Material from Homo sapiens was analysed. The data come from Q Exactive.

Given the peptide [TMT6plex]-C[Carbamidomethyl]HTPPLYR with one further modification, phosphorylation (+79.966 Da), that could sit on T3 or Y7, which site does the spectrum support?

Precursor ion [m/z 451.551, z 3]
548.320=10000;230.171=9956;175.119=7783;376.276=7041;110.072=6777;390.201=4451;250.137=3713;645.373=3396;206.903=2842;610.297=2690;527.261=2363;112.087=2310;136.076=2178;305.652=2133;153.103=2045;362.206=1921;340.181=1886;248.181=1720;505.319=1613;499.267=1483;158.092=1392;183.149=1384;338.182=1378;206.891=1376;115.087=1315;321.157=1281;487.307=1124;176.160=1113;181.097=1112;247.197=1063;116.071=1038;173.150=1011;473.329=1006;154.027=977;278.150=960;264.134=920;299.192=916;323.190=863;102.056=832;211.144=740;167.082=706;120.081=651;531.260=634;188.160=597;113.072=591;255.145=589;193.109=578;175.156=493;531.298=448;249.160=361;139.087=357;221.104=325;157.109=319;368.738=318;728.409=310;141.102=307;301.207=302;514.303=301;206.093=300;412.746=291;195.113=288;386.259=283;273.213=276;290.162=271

T3 accounts for y2+ at 338.182, y4+ at 548.320 and y5+ at 645.373, which Y7 cannot do. Result: site T3, [TMT6plex]-C[Carbamidomethyl]HT[Phospho]PPLYR.

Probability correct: 0.99
Fragment assignments: immonium H at 110.072, immonium R-NH3 at 112.087, immonium Y at 136.076, y1-H2O+ at 157.109, y1-NH3+ at 158.092, y1+ at 175.119, int(PL-CO) at 183.149, int(PP) at 195.113, int(PL) at 211.144, tag ion at 230.171, b2++ at 264.134, b3-H3PO4++ at 305.652, y2-NH3+ at 321.157, y5++ at 323.190, y2+ at 338.182, a1+ at 362.206, b1+ at 390.201, a2+ at 499.267, b2+ at 527.261, y4-NH3+ at 531.298, y4+ at 548.320, b3-H3PO4+ at 610.297, y5+ at 645.373, y6-H3PO4+ at 728.409